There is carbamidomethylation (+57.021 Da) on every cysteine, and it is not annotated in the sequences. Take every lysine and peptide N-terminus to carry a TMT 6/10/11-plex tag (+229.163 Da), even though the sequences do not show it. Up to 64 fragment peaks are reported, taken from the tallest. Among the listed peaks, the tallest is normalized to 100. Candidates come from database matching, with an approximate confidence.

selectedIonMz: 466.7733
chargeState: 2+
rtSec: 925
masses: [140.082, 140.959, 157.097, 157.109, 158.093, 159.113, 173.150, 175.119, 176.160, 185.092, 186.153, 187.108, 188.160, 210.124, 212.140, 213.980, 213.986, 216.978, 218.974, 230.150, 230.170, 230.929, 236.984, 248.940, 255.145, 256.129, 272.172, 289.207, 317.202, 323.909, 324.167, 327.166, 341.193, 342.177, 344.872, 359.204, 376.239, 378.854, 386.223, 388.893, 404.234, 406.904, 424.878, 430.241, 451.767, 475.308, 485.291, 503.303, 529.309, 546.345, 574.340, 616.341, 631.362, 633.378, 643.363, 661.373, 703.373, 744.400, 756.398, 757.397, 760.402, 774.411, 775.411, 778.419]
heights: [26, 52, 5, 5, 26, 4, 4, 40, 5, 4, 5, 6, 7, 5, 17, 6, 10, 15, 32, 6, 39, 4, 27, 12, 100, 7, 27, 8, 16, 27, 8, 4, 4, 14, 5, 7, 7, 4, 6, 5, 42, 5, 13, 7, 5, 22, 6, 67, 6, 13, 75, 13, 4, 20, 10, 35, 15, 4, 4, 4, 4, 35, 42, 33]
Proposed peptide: SSVASPR
ID confidence: near certain
Calculated mass: 931.5290 Da
Precursor error: +3.3 ppm
Bond coverage: 6 of 6
Taxon: Mus musculus
Measured neutral mass: 931.532 Da
Residues the ladder does not order: none
Identified fragments: 157.097 int(SP-CO), 157.109 y1-H2O, 158.093 y1-NH3, 159.113 int(SV-CO), 175.119 y1, 185.092 int(SP), 187.108 int(SV), 230.170 intact tag, 255.145 y2-NH3, 256.129 int(ASP), 272.172 y2, 289.207 a1, 317.202 b1, 341.193 y3-H2O, 342.177 y3-NH3, 359.204 y3, 376.239 a2, 386.223 b2-H2O, 404.234 b2, 430.241 y4, 475.308 a3, 485.291 b3-H2O, 503.303 b3, 529.309 y5, 546.345 a4, 574.340 b4, 616.341 y6, 633.378 a5, 643.363 b5-H2O, 661.373 b5

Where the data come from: Biological source: Mus musculus. Conditions of this sample: run type: fraction series; material: hippocampus; time: 12 months of age; extract: RIPA-insoluble fraction (8 M urea, 2% SDS); tmt mix: wild type and N40K transgenic; fraction: 30. Digestion protease: trypsin. Instrument and fragmentation method: Q Exactive HF, HCD.